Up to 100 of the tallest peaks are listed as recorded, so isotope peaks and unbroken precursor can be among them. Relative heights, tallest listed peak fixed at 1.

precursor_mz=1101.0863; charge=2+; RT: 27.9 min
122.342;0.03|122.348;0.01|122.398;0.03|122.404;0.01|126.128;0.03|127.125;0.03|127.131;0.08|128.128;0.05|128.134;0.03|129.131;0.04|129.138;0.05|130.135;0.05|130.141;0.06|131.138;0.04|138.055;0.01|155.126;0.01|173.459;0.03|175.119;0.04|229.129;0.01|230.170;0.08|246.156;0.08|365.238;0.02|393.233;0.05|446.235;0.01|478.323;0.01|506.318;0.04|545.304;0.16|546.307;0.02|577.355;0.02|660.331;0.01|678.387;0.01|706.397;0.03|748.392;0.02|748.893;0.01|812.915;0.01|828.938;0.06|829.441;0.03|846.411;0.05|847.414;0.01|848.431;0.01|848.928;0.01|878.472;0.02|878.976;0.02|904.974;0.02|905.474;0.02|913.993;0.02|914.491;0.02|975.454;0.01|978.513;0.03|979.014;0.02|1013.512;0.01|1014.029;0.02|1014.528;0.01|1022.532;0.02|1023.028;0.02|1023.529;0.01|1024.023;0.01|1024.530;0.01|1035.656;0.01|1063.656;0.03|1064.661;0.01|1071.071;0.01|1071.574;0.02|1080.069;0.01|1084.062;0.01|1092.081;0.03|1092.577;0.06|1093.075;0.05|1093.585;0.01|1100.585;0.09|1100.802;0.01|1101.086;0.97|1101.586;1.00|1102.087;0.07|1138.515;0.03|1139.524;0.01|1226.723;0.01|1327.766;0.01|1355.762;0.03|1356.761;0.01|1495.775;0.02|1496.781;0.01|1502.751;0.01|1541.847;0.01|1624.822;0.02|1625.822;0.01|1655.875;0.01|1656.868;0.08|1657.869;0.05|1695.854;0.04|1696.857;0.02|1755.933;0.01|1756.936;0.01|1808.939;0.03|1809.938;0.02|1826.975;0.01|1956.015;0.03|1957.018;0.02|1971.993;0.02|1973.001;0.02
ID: [TMT6plex]-YLAEK[TMT6plex]YEWDVAEAR
Confidence: 0.99
Alternative assignments: none
Modifications: a TMT 6/10/11-plex tag on the N-terminus and a TMT 6/10/11-plex tag on K5 | Chemical formula: C96[13C]8H155N21[15N]2O29 | Error: +0.5 ppm | Matched intensity: 91% | Protein's organism: Homo sapiens | Order taken from the database: none
Peaks accounted for:
126.128	reporter ion
127.125	reporter ion
127.131	reporter ion
128.128	reporter ion
128.134	reporter ion
129.131	reporter ion
129.138	reporter ion
130.135	reporter ion
130.141	reporter ion
131.138	reporter ion
175.119	y1
229.129	y2-NH3
230.170	tag ion
246.156	y2
365.238	a1
393.233	b1
446.235	y4
478.323	a2
506.318	b2
545.304	y5
546.307	y5 isotope
577.355	b3
660.331	y6
678.387	b7++
706.397	b4
748.392	y10++
748.893	y10++ isotope
812.915	y11++
828.938	b9++
829.441	b9++ isotope
846.411	y7
847.414	y7 isotope
848.431	y12++
848.928	y12++ isotope
878.472	b10++
878.976	b10++ isotope
904.974	y13++
905.474	y13++ isotope
913.993	b11++
914.491	b11++ isotope
975.454	y8
978.513	b12++
979.014	b12++ isotope
1014.029	b13++
1014.528	b13++ isotope
1035.656	a5
1063.656	b5
1064.661	b5 isotope
1092.081	precursor-H2O++
1092.577	precursor-NH3++
1093.075	precursor-NH3++ isotope
1093.585	precursor-NH3++ 2nd isotope
1101.086	precursor++
1101.586	precursor++ isotope
1102.087	precursor++ 2nd isotope
1138.515	y9
1139.524	y9 isotope
1226.723	b6
1327.766	a7
1355.762	b7
1356.761	b7 isotope
1495.775	y10
1496.781	y10 isotope
1541.847	b8
1624.822	y11
1625.822	y11 isotope
1656.868	b9
1657.869	b9 isotope
1695.854	y12
1696.857	y12 isotope
1755.933	b10
1756.936	b10 isotope
1808.939	y13
1809.938	y13 isotope
1826.975	b11
1956.015	b12
1957.018	b12 isotope

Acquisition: The biological source of the sample is Homo sapiens. Sample details: material: sperm from semen; clinical group: normal. Enzyme: trypsin. Mass spectrometer: Orbitrap Fusion. Fragmentation method: HCD.